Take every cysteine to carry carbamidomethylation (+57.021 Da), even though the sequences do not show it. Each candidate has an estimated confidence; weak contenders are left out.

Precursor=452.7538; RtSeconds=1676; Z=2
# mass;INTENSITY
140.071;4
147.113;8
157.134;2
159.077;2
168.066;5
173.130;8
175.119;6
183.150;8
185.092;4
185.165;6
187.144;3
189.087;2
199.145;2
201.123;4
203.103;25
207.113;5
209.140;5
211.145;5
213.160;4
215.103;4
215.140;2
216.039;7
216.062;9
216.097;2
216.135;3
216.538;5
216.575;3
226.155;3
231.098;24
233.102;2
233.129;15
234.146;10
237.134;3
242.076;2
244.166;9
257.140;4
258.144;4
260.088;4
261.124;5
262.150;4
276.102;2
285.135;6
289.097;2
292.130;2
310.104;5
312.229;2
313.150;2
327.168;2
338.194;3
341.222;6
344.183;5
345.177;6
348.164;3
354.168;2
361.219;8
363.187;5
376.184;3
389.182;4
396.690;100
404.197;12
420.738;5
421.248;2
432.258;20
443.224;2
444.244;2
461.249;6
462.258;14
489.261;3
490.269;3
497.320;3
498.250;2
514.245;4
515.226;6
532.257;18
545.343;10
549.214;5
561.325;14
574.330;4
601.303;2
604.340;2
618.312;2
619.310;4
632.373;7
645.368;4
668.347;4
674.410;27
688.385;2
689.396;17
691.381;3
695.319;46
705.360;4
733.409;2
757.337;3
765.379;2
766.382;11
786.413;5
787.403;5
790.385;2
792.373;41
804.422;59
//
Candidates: {"TEIVVESK": 0.99}
Modified residues: none; Molecular formula: C39H69N9O15; Explained intensity: 18%; Bond coverage: 6 of 7; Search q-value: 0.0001; Protein: Synemin (SYNM, E1BIS6)
Assigned peaks:
147.11 y1 +K
234.15 y2 +S
363.19 y3 +E
462.26 y4 +V
561.33 y5 +V
674.41 y6 +I
231.10 b2 +TE
344.18 b3 +I
216.14 y2-H2O
345.18 y3-H2O
203.10 a2
444.24 parent-NH3++

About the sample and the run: Sample species: Bos taurus. Holstein bull calves were fed a high or moderate plane of nutrition for the first 12 weeks of life. Testes parenchyma proteomes were compared to see how early life nutrition affects testicular development. Digestion enzyme: trypsin. These are HCD spectra acquired on Q Exactive.